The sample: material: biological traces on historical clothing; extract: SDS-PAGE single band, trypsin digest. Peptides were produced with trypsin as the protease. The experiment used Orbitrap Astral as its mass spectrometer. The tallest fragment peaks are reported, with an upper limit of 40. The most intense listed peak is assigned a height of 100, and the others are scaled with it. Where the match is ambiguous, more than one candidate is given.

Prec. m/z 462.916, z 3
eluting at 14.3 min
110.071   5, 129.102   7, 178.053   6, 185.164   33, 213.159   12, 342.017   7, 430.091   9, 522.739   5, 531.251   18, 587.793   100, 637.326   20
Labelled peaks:
- 587.793: y9++
- 185.164: a2
- 637.326: y10++
- 531.251: y8++
- 213.159: b2
- 522.739: y8-NH3++
Peptide matches:
  LVLTNEQERER (85%)
PTMs: none
Calculated monoisotopic mass: 1385.7263 Da
Share of listed intensity explained: 85%
Order not fixed by the main ion series: T4-R11